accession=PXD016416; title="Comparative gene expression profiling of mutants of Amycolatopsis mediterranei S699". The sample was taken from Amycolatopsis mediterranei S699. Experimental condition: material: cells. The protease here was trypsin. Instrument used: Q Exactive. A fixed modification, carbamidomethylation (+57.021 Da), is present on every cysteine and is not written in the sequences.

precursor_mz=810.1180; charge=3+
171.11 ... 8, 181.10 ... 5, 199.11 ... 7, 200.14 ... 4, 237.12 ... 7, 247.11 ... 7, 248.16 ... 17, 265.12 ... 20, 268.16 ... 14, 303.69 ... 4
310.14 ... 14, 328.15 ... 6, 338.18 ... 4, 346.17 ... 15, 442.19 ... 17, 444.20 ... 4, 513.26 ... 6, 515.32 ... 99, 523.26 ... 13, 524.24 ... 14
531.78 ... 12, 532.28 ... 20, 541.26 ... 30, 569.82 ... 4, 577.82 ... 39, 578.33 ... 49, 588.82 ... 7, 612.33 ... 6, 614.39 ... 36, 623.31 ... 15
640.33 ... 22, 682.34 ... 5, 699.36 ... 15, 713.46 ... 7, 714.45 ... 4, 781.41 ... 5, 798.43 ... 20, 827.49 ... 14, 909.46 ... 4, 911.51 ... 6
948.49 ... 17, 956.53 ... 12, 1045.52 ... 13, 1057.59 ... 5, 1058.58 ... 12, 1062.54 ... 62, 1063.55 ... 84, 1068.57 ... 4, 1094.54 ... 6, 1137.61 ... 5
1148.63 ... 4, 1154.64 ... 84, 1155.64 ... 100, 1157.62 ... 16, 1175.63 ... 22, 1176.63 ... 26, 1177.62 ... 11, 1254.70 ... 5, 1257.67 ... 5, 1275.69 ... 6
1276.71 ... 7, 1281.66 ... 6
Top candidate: YTVLKDDLNIVPTENVVPAVTK, secure
Modified residues: none
Molecular formula: C110H182N26O35
Monoisotopic mass: 2427.3261 Da
Error: +2.5 ppm
Explained intensity: 74%
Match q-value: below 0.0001
Organism: Amycolatopsis mediterranei
Residues whose order the peaks leave open: Y1-T2, V3-L8, P18-V20, T21-K22
Peak labels:
- 171.11: int. AV
- 181.10: int. PT-H2O
- 199.11: int. PT
- 237.12: a(2)
- 247.11: b(2)-H2O
- 248.16: y(2)
- 265.12: b(2)
- 268.16: int. VPA
- 310.14: int. PTE-H2O
- 328.15: int. PTE
- 346.17: b(3)-H2O
- 442.19: int. PTEN
- 515.32: y(5)
- 523.26: b(9)-NH3++
- 531.78: b(9)++
- 541.26: int. PTENV
- 577.82: y(11)++
- 578.33: y(11)++ isotope
- 614.39: y(6)
- 640.33: int. PTENVV
- 713.46: y(7)
- 827.49: y(8)
- 948.49: b(8)
- 956.53: y(9)
- 1045.52: b(9)-NH3
- 1057.59: y(10)
- 1062.54: b(9)
- 1137.61: y(11)-NH3
- 1154.64: y(11)
- 1155.64: y(11) isotope
- 1157.62: b(10)-H2O
- 1175.63: b(10)
- 1176.63: b(10) isotope
- 1257.67: b(11)-NH3